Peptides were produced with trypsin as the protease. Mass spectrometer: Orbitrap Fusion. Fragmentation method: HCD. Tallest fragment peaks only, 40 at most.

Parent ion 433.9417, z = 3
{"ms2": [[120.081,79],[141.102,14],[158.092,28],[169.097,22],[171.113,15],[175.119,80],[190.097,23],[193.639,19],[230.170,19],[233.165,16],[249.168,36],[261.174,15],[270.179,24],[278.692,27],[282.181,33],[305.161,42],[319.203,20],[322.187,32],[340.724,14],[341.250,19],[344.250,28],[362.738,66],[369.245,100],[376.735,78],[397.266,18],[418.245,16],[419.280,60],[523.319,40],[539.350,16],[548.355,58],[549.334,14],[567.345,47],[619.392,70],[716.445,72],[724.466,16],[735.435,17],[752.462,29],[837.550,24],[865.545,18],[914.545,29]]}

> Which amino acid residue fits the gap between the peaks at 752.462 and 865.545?
Taking the difference yields 113.083, in agreement with leucine or isoleucine (L/I), residue mass 113.084.

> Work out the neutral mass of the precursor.
In daltons, 1298.803, from (m/z − 1.00728) × 3.

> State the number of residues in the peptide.
Number of residues: 9.

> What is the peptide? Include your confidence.
1) [+229.1629]-RPTPALLFR (confidence 99%)

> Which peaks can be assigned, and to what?
mz,ion
120.081,imm. F
141.102,internal-PA-CO
158.092,y1-NH3
169.097,internal-PA
175.119,y1
193.639,b1++
230.170,intact tag
282.181,internal-PAL
305.161,y2-NH3
322.187,y2
376.735,b5++
418.245,y3-NH3
548.355,y4
567.345,b3-NH3
619.392,y5
716.445,y6
724.466,a5
735.435,b5-NH3
752.462,b5
837.550,a6
865.545,b6
914.545,y8

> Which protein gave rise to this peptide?
Protein phosphatase 1 regulatory subunit 1B (Ppp1r1b, Q6J4I0), residues 32 to 40.

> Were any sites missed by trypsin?
None present.